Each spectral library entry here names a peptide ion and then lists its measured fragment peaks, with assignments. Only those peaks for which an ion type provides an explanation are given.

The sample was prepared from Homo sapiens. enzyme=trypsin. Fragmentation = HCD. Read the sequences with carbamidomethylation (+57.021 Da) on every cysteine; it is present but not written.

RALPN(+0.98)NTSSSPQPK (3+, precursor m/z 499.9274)
129.1027	54 y1-H2O
213.0878	55 int. PN(+0.98)
226.1191	101 int. PQ
228.1451	57 b2
244.1661	497 y2
313.2364	135 a3
341.2300	999 b3
375.6974	75 b7-H2O++
469.2778	291 y4
553.3105	499 b5
556.3072	271 y5
643.3437	660 y6
667.3511	519 b6
730.3765	650 y7
831.4161	131 y8
Confidence: high

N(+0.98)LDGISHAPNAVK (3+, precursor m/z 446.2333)
110.0715	115 H immonium
129.1022	157 y1-H2O
130.0862	160 y1-NH3
143.1176	57 int. GI-CO
147.1127	247 y1
171.1129	25 int. GI
197.1032	13 int. SH-CO
201.1232	999 a2
209.1032	24 int. HA
212.1031	15 int. PN
225.0986	68 int. SH
229.1180	103 b2
246.1810	57 y2
258.1450	33 int. GIS
283.1398	53 int. APN
286.1390	38 int. LDG
296.1356	33 int. SHA
344.1448	14 b3
368.7077	96 y7++
382.2080	42 int. PNAV
412.2246	149 y8++
468.7661	26 y9++
497.2767	117 y10++
528.3141	181 y5
545.7869	33 y11-H2O++
554.7903	199 y11++
599.3510	159 y6
611.3326	38 y12++
736.4125	84 y7
823.4425	133 y8
Confidence: very high

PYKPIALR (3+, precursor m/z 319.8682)
136.0761	63 Y immonium
157.1340	57 int. IA-CO
158.0929	57 y1-NH3
175.1195	326 y1
183.1498	161 int. PI-CO
185.1289	34 int. IA
211.1446	33 int. PI
233.1291	191 a2
261.1241	77 b2
271.1772	47 y2-NH3
282.1808	38 int. PIA
285.1930	119 y5++
288.2039	204 y2
292.1664	134 int. YK
340.7290	17 y6-NH3++
341.2287	19 y3-H2O
342.2156	49 y3-NH3
349.2415	33 y6++
359.2410	765 y3
372.1938	23 b3-NH3
389.2213	37 b3
472.3261	145 y4
486.2710	19 b4
552.3557	37 y5-NH3
569.3787	999 y5
Confidence: very high

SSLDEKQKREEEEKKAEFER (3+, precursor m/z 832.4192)
175.0708	27 b2
175.1187	207 y1
403.1821	31 b4
451.2295	96 y3
454.2524	88 y7++
509.7666	26 y8-H2O++
518.7736	65 y8++
580.2743	43 y4
647.8171	60 y10++
651.3079	208 y5
665.8298	25 b11++
666.3318	28 b11++ iso1
730.3543	126 b12++
736.6987	166 y17+++
774.3937	203 y18+++
779.4031	207 y6
788.3712	52 b7
790.3897	116 y12++
794.8762	66 b13++
795.3782	76 b13++ iso1
803.4098	107 y19+++
826.4108	547 precursor-H2O+++
826.7439	999 precursor-NH3+++
850.4143	26 b14-NH3++
854.4335	99 y13++
858.9217	271 b14++
907.4996	58 y7
909.9551	50 y14-NH3++
918.4653	150 y14++
922.9682	153 b15++
958.4879	52 b16++
982.5111	161 y15++
1023.0094	93 b17++
1036.5386	76 y8
1047.0319	180 y16++
1104.5468	232 y17++
1161.0690	243 b19++
1165.5811	25 y9
1330.6522	26 b11
1459.6963	50 b12
1588.7428	25 b13
Confidence: very high

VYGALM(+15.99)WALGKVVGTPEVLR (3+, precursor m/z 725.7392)
102.0552	66 E immonium
136.0756	999 Y immonium
159.0914	210 W immonium
175.1190	174 y1
235.1438	302 a2
242.1491	103 int. GAL
288.2036	34 y2
292.1281	37 int. YGA
320.1603	106 b3
613.3624	123 y5
771.4312	246 y7
870.5047	181 y8
969.5714	190 y9
1154.6870	160 y11
1267.7554	73 y12
1338.7931	38 y13
Confidence: very high